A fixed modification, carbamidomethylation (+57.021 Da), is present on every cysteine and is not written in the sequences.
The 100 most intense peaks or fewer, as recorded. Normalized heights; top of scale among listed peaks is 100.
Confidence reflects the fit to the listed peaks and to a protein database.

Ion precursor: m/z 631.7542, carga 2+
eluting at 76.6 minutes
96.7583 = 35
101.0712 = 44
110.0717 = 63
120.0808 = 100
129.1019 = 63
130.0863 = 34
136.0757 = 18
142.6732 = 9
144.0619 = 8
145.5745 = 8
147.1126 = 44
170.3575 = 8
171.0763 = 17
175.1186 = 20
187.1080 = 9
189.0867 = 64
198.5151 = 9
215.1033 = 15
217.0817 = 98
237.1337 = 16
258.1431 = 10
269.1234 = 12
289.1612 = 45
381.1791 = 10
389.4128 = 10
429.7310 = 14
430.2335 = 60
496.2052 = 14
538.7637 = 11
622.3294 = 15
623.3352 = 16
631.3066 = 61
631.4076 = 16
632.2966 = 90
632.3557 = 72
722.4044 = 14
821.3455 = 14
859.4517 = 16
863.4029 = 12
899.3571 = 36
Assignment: SEFGSCVDSM(+15.99)K [0.99]
Chemical formula: C50H79N13O21S2; Calculated mass: 1261.4955 Da; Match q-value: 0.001; Protein match: Ferritin (TRIADDRAFT_37874, B3RZS9); Measured neutral mass: 1261.494 Da
Fragment matches:
y1 147.11
y3 381.18
y4 496.21
y8 899.36
b2 217.08
y1-18 129.10
y1-17 130.09
a2 189.09
internal-VD-28 187.11
internal-VD 215.10
immonium F 120.08

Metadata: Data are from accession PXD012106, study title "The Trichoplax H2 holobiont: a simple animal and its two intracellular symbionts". The biological material was derived from Trichoplax sp. H2. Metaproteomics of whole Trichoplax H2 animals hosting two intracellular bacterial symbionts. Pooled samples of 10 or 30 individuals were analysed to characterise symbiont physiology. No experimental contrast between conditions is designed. For digestion, trypsin was used. MS/MS on Q Exactive, fragmentation by HCD.